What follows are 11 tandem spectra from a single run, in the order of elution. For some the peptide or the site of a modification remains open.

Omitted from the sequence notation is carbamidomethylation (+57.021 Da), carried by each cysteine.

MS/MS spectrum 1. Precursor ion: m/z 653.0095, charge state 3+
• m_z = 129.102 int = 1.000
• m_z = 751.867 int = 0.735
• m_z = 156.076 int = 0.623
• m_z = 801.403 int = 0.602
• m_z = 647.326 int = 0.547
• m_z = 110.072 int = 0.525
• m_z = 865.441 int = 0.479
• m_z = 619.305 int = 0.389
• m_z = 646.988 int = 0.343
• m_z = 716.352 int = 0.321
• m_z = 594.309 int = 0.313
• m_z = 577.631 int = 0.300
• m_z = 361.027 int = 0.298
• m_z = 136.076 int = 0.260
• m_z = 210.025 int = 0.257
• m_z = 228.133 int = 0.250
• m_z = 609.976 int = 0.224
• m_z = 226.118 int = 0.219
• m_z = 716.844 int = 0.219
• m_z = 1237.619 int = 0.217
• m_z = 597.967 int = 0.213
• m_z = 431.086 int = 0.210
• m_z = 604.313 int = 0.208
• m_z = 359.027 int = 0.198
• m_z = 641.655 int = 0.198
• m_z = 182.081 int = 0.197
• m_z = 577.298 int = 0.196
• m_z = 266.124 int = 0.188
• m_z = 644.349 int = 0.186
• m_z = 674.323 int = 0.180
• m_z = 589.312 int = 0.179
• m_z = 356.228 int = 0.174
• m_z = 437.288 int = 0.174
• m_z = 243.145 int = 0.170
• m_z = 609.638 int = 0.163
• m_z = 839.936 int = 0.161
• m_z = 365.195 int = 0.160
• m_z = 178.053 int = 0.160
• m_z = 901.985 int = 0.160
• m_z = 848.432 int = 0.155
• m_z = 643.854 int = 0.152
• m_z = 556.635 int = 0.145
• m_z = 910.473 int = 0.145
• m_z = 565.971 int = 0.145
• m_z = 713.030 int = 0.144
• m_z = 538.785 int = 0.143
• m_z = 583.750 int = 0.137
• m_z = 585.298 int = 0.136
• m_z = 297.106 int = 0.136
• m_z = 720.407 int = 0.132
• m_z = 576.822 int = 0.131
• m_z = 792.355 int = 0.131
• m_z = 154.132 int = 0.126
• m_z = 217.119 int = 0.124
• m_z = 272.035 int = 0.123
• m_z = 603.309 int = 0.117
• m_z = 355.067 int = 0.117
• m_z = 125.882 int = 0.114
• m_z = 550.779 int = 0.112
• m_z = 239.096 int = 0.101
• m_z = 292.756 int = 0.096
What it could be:
1. INKVAGHPLAQNERCLH (0.90)
Calculated mass: 1956.0112 Da
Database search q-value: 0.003
Termini: one end was not made by the enzyme
Fragment assignments: 110.072 [imm(H)], 156.076 [y(1)], 228.133 [b(2)], 266.124 [AGH internal], 356.228 [b(3)], 437.288 [b(4)-H2O], 577.298 [y(15)+++], 577.631 [y(15)+++ isotope], 585.298 [y(4)], 619.305 [y(10)++], 647.326 [precursor-NH3+++], 716.352 [y(12)++], 720.407 [b(7)], 751.867 [y(13)++], 801.403 [y(14)++], 865.441 [y(15)++], 1237.619 [y(10)]

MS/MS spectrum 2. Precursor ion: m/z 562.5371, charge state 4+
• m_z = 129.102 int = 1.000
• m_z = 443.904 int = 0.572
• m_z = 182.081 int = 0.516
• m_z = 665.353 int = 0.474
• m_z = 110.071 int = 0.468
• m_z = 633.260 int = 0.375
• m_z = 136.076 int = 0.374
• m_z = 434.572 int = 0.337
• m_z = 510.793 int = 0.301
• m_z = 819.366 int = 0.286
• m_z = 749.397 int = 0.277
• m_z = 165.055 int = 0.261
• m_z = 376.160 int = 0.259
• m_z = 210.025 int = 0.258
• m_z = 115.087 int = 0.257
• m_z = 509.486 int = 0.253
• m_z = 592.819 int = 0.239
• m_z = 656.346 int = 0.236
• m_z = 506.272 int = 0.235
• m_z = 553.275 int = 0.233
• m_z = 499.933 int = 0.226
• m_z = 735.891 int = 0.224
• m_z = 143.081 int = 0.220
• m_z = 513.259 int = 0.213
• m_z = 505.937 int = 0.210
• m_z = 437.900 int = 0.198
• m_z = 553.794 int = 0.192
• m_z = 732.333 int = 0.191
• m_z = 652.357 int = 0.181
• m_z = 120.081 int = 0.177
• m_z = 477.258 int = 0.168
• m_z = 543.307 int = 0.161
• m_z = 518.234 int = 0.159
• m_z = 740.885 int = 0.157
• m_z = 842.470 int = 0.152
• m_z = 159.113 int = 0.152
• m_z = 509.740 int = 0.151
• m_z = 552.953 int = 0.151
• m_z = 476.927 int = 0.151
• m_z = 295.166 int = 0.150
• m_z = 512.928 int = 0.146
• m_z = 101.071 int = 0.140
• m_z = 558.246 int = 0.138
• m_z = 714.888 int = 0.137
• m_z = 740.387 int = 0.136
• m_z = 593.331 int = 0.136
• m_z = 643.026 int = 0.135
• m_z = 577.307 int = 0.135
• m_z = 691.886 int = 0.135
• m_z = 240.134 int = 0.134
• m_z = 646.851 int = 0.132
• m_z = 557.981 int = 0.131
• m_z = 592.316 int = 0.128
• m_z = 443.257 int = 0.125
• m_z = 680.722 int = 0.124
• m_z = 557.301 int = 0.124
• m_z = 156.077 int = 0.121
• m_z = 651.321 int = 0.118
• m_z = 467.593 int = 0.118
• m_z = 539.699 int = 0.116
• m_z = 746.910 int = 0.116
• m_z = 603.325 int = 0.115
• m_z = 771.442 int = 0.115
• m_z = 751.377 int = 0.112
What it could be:
1. N[Deamidated]RTRRISQTSQVSVDAAHGY (0.70)
2. something else (0.30)
Fragment assignments: 101.071 [imm(Q)], 110.071 [imm(H)], 136.076 [imm(Y)], 182.081 [y(1)], 376.160 [y(3)], 443.257 [b(7)++], 443.904 [b(11)+++], 476.927 [b(12)+++], 477.258 [b(12)+++ isotope], 505.937 [b(13)+++], 506.272 [b(13)+++ isotope], 518.234 [y(5)], 577.307 [b(15)+++], 592.316 [b(10)-H2O++], 592.819 [b(10)-NH3++], 633.260 [y(6)], 656.346 [b(11)-H2O++], 665.353 [b(11)++], 714.888 [b(12)++], 732.333 [y(7)], 749.397 [b(13)-H2O++], 819.366 [y(8)]

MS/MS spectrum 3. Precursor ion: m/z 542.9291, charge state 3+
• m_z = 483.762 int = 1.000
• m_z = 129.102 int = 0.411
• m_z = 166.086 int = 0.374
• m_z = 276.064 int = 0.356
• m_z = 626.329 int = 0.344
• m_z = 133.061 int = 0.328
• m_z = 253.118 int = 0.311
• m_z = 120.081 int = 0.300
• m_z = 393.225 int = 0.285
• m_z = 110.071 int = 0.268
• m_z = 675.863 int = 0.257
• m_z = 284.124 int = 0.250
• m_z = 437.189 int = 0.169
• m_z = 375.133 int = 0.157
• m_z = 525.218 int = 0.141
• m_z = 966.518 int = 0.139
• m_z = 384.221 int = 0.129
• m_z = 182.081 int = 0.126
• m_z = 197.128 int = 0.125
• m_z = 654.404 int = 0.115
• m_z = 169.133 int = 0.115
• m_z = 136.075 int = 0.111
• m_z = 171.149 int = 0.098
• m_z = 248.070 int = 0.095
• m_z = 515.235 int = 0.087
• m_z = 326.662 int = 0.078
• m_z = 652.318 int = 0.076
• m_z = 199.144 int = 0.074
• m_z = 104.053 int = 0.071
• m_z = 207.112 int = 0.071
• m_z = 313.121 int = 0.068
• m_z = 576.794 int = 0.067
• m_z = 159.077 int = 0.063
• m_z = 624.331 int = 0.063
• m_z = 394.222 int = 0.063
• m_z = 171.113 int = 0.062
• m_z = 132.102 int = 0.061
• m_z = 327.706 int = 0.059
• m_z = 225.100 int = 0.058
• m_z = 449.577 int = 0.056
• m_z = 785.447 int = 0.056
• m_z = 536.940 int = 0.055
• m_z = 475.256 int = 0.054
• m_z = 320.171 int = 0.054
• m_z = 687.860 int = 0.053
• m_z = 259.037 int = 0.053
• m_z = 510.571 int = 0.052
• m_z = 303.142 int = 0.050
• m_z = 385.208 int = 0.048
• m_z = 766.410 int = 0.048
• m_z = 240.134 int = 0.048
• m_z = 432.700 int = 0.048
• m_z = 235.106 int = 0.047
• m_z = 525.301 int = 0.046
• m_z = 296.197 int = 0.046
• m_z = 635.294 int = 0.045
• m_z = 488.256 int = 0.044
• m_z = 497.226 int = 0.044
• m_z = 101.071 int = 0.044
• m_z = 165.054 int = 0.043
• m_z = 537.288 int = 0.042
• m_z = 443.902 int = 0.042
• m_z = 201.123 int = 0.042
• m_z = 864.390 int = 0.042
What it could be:
1. DCVVADPRKGSKMY isolated at M+1 (0.90)
Calculated mass: 1624.7701 Da
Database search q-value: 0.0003
Fragment assignments: 104.053 [imm(M)], 136.075 [imm(Y)], 182.081 [y(1)], 248.070 [a(2)], 276.064 [b(2)], 284.124 [ADP internal], 313.121 [y(2)], 375.133 [b(3)], 385.208 [VVAD internal], 483.762 [y(8)++], 576.794 [y(10)++], 626.329 [y(11)++], 654.404 [PRKGSK internal], 675.863 [y(12)++], 966.518 [y(8)]

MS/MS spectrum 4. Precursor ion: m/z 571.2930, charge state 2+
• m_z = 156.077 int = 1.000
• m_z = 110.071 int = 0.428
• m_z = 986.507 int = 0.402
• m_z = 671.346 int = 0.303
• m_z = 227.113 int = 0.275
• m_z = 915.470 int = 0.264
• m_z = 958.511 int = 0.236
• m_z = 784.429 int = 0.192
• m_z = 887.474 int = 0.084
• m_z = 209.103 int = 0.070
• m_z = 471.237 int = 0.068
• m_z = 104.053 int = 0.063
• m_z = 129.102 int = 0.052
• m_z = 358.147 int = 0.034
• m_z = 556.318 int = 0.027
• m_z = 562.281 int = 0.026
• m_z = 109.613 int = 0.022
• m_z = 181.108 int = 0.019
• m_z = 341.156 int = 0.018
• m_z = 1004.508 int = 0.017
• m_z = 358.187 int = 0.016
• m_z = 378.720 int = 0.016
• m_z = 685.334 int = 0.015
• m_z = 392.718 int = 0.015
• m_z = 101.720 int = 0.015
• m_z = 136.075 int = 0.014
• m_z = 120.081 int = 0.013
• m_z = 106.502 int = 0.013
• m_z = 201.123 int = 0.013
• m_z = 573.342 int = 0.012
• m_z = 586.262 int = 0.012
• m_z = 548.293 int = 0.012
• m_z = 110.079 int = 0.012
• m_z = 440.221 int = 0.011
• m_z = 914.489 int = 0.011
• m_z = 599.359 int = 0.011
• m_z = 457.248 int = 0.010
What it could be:
1. SNRVVDLMAH (0.99)
Calculated mass: 1140.5710 Da
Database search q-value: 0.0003
Termini: one end was not made by the enzyme
Fragment assignments: 104.053 [imm(M)], 110.071 [imm(H)], 156.077 [y(1)], 209.103 [y(2)-H2O], 227.113 [y(2)], 341.156 [b(3)-NH3], 358.187 [b(3)], 392.718 [b(7)++], 440.221 [b(4)-NH3], 457.248 [b(4)], 471.237 [y(4)], 556.318 [b(5)], 562.281 [precursor-H2O++], 586.262 [y(5)], 671.346 [b(6)], 685.334 [y(6)], 784.429 [b(7)], 887.474 [a(8)], 915.470 [b(8)], 958.511 [a(9)], 986.507 [b(9)]

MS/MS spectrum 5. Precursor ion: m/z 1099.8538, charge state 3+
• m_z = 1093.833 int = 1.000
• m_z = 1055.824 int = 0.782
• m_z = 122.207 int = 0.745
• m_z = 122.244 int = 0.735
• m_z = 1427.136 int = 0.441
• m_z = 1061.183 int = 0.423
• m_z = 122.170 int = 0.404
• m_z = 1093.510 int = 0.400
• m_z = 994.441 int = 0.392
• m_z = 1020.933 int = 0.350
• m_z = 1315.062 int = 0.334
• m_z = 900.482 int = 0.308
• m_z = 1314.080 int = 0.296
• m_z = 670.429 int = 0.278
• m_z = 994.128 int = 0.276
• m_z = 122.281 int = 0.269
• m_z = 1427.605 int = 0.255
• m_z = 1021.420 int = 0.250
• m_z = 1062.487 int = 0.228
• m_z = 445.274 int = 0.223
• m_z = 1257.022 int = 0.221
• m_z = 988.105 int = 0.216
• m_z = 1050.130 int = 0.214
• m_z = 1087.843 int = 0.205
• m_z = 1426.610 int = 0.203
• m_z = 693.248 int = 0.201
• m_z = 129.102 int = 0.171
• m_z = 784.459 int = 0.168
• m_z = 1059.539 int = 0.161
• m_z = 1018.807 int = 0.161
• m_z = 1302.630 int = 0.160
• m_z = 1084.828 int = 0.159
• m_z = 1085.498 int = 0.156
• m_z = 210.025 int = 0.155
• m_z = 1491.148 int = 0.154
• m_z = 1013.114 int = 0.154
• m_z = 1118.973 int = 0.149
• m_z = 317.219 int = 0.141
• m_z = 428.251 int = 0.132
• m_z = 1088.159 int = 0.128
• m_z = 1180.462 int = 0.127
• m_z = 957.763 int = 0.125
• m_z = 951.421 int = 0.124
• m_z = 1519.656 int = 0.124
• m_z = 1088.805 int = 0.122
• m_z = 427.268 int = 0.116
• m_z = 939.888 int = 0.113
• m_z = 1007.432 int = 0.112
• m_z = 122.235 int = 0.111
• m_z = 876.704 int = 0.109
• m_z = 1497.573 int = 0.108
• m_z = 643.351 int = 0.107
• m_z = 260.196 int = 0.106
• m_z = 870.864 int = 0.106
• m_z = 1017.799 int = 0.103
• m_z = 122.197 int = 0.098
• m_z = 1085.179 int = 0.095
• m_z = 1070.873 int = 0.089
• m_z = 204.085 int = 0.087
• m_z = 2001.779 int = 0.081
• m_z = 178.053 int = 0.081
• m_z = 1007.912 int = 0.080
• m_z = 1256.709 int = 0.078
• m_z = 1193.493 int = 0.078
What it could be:
1. DKSCSDRAMESTESRHYPVFENPKQGKL isolated at M+1 (0.90)
Calculated mass: 3295.5350 Da
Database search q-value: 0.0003
Fragment assignments: 260.196 [y(2)], 317.219 [y(3)], 428.251 [y(4)-NH3], 445.274 [y(4)], 670.429 [y(6)], 693.248 [b(6)], 784.459 [y(7)], 870.864 [b(15)++], 900.482 [y(15)++], 1020.933 [b(17)++], 1093.510 [precursor-H2O+++], 1093.833 [precursor-NH3+++], 1118.973 [b(19)++], 1180.462 [b(10)], 1256.709 [y(11)], 1257.022 [b(21)++], 1302.630 [y(22)++], 1314.080 [b(22)++], 1497.573 [b(13)]

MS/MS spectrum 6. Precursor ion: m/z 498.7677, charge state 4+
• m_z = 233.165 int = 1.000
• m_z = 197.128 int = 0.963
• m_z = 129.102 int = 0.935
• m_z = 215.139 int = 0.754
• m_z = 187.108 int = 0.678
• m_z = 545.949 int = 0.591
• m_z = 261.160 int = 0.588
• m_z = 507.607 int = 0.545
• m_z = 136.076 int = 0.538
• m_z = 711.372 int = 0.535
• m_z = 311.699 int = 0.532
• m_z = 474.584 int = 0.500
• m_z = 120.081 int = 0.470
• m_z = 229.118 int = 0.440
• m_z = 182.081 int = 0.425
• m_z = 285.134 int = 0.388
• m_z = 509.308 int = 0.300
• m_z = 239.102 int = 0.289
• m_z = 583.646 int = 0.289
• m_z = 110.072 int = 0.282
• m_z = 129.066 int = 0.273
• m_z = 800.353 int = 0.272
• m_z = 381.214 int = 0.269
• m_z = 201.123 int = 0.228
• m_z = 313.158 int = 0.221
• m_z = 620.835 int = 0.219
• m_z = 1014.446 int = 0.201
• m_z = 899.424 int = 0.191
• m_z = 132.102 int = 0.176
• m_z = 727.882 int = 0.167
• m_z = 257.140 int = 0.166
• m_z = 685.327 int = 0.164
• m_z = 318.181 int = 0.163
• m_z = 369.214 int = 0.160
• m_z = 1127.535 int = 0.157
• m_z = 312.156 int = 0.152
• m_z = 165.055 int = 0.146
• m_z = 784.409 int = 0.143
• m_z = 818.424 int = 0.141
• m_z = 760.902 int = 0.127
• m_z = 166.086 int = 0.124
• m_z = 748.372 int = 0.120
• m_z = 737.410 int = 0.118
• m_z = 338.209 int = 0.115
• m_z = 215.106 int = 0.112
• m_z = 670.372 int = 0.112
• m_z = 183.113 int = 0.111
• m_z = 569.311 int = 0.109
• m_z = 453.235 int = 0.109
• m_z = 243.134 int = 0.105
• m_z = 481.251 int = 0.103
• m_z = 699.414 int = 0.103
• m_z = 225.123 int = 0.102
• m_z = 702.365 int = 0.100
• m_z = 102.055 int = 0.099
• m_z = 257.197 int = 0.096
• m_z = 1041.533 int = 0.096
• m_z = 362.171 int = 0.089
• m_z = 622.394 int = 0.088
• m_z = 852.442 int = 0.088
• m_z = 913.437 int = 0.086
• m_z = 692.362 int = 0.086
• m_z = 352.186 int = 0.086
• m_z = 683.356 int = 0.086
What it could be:
1. EILDVPRSASADDIKKAY isolated at M+1 (0.99)
Calculated mass: 1990.0371 Da
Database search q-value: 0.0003
Fragment assignments: 102.055 [a(1)], 136.076 [imm(Y)], 182.081 [y(1)], 215.139 [a(2)], 225.123 [b(2)-H2O], 243.134 [b(2)], 311.699 [y(5)++], 312.156 [DVP internal], 338.209 [b(3)-H2O], 369.214 [y(6)++], 381.214 [y(3)], 453.235 [b(4)-H2O], 474.584 [y(13)+++], 507.607 [y(14)+++], 509.308 [y(4)], 545.949 [y(15)+++], 583.646 [y(16)+++], 622.394 [y(5)], 685.327 [b(13)++], 702.365 [y(13)-H2O++], 711.372 [y(13)++], 760.902 [y(14)++], 818.424 [y(15)++], 852.442 [y(7)]

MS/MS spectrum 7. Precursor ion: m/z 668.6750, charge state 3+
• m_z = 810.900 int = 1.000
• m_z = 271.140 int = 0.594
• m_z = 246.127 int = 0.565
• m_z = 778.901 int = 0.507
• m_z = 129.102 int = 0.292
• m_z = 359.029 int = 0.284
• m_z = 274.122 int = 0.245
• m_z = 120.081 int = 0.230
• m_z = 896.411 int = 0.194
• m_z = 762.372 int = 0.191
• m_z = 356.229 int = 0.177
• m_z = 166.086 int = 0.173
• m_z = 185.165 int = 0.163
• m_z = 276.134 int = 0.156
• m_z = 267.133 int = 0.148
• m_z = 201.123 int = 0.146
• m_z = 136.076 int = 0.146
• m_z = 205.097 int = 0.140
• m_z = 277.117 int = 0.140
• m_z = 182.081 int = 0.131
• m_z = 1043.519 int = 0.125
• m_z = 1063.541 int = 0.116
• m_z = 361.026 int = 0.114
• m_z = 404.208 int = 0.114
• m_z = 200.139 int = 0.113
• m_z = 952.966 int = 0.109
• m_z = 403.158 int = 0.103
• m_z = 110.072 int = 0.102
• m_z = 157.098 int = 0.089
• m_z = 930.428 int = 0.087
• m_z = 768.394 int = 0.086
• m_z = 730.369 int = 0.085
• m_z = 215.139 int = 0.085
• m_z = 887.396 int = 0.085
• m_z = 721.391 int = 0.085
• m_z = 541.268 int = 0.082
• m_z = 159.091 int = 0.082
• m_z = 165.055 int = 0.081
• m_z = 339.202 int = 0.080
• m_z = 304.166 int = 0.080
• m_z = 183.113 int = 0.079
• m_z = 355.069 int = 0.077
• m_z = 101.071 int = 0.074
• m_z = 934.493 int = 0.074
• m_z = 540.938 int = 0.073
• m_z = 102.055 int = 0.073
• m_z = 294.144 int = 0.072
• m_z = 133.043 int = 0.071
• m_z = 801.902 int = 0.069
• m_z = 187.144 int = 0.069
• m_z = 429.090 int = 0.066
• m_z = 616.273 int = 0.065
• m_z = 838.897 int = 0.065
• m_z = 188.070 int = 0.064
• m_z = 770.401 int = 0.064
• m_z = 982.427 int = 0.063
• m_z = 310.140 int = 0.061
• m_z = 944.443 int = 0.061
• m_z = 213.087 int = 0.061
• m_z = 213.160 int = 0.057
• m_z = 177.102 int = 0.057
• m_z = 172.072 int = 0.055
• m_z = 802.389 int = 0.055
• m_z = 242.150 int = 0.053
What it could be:
1. VGNLPPDITEEEM[Oxidation]RKLF (0.85)
2. something else (0.15)
Calculated mass: 2003.0034 Da
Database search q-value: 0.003
Fragment assignments: 102.055 [imm(E)], 120.081 [imm(F)], 129.102 [a(2)], 157.098 [b(2)], 166.086 [y(1)], 271.140 [b(3)], 310.140 [PPD internal], 762.372 [y(12)++], 778.901 [y(13)-CH4SO++], 801.902 [y(13)-H2O++], 802.389 [y(13)-NH3++], 810.900 [y(13)++], 952.966 [y(16)++]

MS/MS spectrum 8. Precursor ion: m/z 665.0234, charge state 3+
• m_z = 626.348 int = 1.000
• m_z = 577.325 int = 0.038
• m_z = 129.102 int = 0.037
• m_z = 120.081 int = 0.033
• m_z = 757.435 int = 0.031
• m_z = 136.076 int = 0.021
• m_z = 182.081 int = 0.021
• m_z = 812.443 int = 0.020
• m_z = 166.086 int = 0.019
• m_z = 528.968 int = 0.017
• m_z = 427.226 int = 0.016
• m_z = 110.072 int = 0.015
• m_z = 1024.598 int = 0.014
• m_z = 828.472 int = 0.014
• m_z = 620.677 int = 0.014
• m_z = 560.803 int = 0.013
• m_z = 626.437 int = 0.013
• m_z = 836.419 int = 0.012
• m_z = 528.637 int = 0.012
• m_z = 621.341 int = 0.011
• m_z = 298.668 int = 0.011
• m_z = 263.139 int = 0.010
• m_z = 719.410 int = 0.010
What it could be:
1. DPRADRWAPVAPLPRGAF isolated at M+1 (0.90)
Calculated mass: 1991.0490 Da
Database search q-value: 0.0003
Fragment assignments: 120.081 [imm(F)], 166.086 [y(1)], 626.348 [y(17)+++], 719.410 [y(13)++], 757.435 [y(7)], 812.443 [y(15)++], 828.472 [y(8)], 1024.598 [y(10)]

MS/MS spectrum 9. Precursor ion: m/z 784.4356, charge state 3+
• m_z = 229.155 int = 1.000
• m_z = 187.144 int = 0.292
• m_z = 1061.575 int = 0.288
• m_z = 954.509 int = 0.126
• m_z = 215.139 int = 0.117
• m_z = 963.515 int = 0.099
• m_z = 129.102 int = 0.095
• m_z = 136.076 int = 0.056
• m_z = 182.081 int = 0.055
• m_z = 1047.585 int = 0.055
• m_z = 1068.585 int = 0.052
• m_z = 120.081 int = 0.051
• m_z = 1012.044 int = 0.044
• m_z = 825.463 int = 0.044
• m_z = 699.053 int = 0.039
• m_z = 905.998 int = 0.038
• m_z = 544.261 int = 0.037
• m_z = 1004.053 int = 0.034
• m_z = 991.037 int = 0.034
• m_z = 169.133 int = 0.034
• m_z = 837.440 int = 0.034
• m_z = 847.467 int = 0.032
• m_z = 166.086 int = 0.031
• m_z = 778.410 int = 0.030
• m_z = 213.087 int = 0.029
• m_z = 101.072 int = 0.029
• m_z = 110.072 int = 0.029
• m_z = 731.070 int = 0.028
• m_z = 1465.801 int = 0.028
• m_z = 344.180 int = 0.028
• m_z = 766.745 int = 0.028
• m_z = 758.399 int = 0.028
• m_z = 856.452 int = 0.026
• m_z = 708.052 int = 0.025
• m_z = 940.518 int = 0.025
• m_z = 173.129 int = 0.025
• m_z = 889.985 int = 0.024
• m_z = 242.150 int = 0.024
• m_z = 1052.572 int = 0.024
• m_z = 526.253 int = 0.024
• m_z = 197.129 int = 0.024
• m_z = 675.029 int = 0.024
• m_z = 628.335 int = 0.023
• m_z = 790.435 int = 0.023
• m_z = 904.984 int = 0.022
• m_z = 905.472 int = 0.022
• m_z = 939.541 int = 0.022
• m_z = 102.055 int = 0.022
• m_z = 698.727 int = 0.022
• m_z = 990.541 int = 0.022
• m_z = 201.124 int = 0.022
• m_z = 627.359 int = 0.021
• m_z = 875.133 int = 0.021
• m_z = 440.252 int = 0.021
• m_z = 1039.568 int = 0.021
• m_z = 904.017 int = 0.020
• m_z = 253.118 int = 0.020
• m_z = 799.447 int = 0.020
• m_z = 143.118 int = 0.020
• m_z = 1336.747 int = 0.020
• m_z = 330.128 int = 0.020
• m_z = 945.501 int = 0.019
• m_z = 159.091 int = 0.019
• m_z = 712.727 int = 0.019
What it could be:
1. TLEEAIEKQRLLEEKDPVPL isolated at M+1 (0.99)
Calculated mass: 2349.2791 Da
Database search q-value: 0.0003
Fragment assignments: 101.072 [imm(Q)], 102.055 [imm(E)], 187.144 [a(2)], 197.129 [b(2)-H2O], 213.087 [DP internal], 215.139 [b(2)], 229.155 [y(2)], 330.128 [EEA internal], 344.180 [b(3)], 440.252 [KDPV internal], 526.253 [b(5)-H2O], 544.261 [b(5)], 712.727 [y(18)+++], 847.467 [y(14)++], 904.017 [y(15)++], 905.998 [b(15)++], 939.541 [y(16)++], 954.509 [b(16)-H2O++], 963.515 [b(16)++], 1004.053 [y(17)++], 1012.044 [b(17)++], 1039.568 [y(9)], 1052.572 [b(18)-H2O++], 1061.575 [b(18)++], 1068.585 [y(18)++]

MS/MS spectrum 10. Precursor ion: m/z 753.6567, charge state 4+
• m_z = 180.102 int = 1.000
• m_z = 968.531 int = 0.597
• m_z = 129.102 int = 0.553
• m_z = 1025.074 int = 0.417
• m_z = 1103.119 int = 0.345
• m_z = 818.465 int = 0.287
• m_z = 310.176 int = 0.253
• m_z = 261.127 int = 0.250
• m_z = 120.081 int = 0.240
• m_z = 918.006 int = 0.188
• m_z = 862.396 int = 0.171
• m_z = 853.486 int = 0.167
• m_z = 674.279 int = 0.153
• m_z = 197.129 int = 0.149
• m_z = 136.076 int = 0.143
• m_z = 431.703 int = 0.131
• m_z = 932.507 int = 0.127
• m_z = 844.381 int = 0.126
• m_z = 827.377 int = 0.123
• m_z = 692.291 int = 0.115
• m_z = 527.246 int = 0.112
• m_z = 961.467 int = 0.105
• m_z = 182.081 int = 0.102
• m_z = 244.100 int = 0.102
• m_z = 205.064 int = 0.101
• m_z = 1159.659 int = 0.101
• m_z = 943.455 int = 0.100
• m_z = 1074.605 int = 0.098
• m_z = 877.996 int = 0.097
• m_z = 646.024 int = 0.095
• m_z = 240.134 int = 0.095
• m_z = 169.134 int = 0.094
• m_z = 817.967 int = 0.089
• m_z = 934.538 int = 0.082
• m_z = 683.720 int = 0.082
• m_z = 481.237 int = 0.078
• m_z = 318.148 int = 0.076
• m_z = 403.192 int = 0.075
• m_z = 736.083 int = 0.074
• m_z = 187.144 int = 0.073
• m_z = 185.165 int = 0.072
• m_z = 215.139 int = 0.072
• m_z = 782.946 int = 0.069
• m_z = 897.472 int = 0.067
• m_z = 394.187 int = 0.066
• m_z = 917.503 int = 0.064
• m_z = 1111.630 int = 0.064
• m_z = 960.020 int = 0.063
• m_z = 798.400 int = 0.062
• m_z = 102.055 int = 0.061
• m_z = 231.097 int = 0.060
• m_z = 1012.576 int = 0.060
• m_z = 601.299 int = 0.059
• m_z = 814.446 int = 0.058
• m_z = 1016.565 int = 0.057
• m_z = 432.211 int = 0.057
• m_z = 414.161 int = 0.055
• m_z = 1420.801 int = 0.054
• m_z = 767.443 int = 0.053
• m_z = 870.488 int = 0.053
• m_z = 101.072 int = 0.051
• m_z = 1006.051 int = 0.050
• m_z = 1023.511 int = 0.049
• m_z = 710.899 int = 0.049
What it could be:
1. IM[Oxidation]GSEGTLGVITEATIKIRPVPEYQKY isolated at M+2 (0.99)
Calculated mass: 3008.5893 Da
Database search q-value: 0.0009
Fragment assignments: 101.072 [imm(Q)], 102.055 [imm(E)], 136.076 [imm(Y)], 182.081 [y(1)], 187.144 [TL-CO internal], 197.129 [b(2)-CH4SO], 205.064 [M[Oxidation]G internal], 215.139 [TL internal], 231.097 [TE internal], 261.127 [b(2)], 310.176 [y(2)], 318.148 [b(3)], 527.246 [b(6)-CH4SO], 601.299 [y(4)], 646.024 [y(16)+++], 674.279 [b(7)-H2O], 683.720 [y(17)+++], 692.291 [b(7)], 710.899 [y(11)++], 767.443 [y(12)++], 798.400 [b(9)-CH4SO], 817.967 [y(13)++], 818.465 [y(13)++ isotope], 844.381 [b(9)-H2O], 853.486 [y(14)++], 862.396 [b(9)], 897.472 [b(10)-CH4SO], 918.006 [y(15)++], 943.455 [b(10)-H2O], 960.020 [y(16)-NH3++], 961.467 [b(10)], 968.531 [y(16)++], 1016.565 [y(17)-NH3++], 1023.511 [y(8)], 1025.074 [y(17)++], 1074.605 [y(18)++], 1103.119 [y(19)++], 1159.659 [y(20)++], 1420.801 [y(11)]

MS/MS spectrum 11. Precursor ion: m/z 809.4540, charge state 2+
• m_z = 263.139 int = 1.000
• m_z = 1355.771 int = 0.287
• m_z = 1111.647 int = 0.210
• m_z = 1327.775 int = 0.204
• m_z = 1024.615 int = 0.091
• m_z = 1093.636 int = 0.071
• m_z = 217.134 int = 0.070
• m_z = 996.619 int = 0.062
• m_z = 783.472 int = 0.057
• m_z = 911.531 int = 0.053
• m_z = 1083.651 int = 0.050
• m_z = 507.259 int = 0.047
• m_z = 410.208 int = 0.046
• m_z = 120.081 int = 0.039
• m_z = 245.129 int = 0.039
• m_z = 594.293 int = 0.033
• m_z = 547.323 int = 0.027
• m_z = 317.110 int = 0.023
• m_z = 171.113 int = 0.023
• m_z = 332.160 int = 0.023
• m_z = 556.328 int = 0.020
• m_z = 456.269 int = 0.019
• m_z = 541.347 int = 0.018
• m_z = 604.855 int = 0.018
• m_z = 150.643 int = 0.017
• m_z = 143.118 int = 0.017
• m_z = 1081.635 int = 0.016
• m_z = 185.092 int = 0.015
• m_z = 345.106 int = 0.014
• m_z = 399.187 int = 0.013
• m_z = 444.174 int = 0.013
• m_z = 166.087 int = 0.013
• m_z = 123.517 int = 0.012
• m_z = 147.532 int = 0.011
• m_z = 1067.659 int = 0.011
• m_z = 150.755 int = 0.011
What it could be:
1. VAITRLEQISPFPF (0.50)
2. VAITRIEQLSPFPF (0.50)
Fragment assignments (first sequence): 120.081 [imm(F)], 143.118 [a(2)], 166.087 [y(1)], 171.113 [b(2)], 185.092 [SP internal], 245.129 [y(2)-H2O], 263.139 [y(2)], 332.160 [SPF internal], 410.208 [y(3)], 456.269 [b(8)++], 507.259 [y(4)], 541.347 [b(5)], 547.323 [b(10)-H2O++], 556.328 [b(10)++], 594.293 [y(5)], 604.855 [b(11)++], 783.472 [b(7)], 911.531 [b(8)], 996.619 [a(9)], 1024.615 [b(9)], 1083.651 [a(10)], 1093.636 [b(10)-H2O], 1111.647 [b(10)], 1327.775 [a(12)], 1355.771 [b(12)]

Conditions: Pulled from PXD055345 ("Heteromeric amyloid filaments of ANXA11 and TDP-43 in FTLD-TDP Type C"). Source organism: Homo sapiens. Sample conditions: material: prefrontal cortex, sarkosyl-insoluble filament extract; clinical group: FTLD-TDP type C; extract: sarkosyl-insoluble, chymotrypsin digest; fraction: 3. Peptides were produced with chymotrypsin as the protease. MS instrument: Q Exactive Plus | fragmentation: HCD.